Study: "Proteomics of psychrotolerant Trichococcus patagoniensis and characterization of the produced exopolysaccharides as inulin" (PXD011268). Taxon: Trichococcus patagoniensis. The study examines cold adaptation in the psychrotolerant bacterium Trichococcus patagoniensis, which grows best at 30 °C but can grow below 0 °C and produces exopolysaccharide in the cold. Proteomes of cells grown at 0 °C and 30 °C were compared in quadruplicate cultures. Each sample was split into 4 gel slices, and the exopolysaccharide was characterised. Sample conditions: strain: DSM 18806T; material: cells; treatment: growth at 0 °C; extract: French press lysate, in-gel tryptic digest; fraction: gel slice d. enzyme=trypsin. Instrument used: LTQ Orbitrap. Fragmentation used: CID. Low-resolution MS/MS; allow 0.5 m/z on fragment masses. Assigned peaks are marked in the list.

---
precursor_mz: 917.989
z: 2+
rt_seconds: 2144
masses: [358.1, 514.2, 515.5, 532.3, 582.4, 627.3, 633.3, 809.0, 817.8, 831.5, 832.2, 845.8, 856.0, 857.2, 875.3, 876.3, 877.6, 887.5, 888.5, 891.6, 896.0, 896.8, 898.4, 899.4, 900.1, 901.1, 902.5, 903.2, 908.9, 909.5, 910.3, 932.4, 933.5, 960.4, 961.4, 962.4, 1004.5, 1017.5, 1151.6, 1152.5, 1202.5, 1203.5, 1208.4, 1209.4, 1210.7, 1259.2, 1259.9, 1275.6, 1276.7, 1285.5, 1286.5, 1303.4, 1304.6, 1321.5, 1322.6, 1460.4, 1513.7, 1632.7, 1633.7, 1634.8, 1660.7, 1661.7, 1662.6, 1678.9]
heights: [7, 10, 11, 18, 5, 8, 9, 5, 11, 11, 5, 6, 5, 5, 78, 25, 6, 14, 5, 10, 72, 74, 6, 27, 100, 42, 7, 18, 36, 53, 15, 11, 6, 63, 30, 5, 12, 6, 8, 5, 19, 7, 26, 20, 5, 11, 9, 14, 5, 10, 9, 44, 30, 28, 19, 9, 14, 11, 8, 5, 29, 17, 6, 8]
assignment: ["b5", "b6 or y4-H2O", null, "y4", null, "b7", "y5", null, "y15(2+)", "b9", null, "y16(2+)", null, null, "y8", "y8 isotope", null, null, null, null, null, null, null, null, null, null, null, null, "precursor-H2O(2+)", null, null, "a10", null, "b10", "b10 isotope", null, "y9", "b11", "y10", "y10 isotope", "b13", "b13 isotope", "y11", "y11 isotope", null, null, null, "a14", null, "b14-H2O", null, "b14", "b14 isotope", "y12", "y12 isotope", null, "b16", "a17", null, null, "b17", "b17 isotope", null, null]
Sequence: SGGGVRLGFEGGQTPLFR (confidence 0.99)
Modifications: none; Chemical formula: C81H127N25O24; Monoisotopic mass: 1833.9486 Da; Bonds covered: 13 of 17; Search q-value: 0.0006; Source protein: Large ribosomal subunit protein uL15 (rplO, A0A2T5IP64); Neutral mass: 1833.963 Da; Stretches of unproven order: S1-G2, G4-V5, G12-Q13, P15-L16